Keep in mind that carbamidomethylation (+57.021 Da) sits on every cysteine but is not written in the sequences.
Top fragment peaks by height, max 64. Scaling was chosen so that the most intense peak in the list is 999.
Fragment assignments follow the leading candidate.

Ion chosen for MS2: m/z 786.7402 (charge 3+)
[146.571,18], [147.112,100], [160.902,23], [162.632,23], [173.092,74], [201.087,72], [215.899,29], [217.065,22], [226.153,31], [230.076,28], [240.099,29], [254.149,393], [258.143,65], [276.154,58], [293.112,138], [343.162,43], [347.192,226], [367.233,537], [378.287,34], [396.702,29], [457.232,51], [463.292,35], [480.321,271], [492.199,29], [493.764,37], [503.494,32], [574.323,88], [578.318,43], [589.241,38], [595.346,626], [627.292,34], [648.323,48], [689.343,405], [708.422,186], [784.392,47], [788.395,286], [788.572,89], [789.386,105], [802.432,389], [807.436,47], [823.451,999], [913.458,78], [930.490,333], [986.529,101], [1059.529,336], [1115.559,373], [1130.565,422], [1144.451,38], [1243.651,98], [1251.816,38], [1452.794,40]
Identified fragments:
b7: 823.45
b5: 595.35
b3: 367.23
y10: 1130.57
y6: 689.34
b2: 254.15
y7: 802.43
b9: 1115.56
y9: 1059.53
y8: 930.49
b4: 480.32
y3: 347.19
b6: 708.42
int YE: 293.11
b8: 986.53
y1: 147.11
y11: 1243.65
y5: 574.32
y8-NH3: 913.46
int AE-CO: 173.09
int AE: 201.09
y2-H2O: 258.14
y2: 276.15
y8-NH3++: 457.23
b5-NH3: 578.32
int LDN: 343.16
b4-NH3: 463.29
a2: 226.15
int DN: 230.08
Best hit: (+26)-LNLLDLDYELAEQLDNIAEK
Confidence in the match: probable
Calculated monoisotopic mass: 2357.2002 Da | Explained intensity: 86% | Cleavages seen: 17 of 19 | From protein: Collagen alpha-3(VI) chain (COL6A3, P12111) | Residues: 2008-2027 | Species: Homo sapiens | Observed mass: 2357.199 Da | Residues the ladder does not order: L1-N2, N16-I17

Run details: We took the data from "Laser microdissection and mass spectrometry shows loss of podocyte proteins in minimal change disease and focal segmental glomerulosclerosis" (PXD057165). Sample species: Homo sapiens. Conditions of this sample: material: kidney glomeruli (laser-microdissected, FFPE biopsy); clinical group: membranous nephropathy. Enzyme used for proteolysis: trypsin. MS instrument: Q Exactive.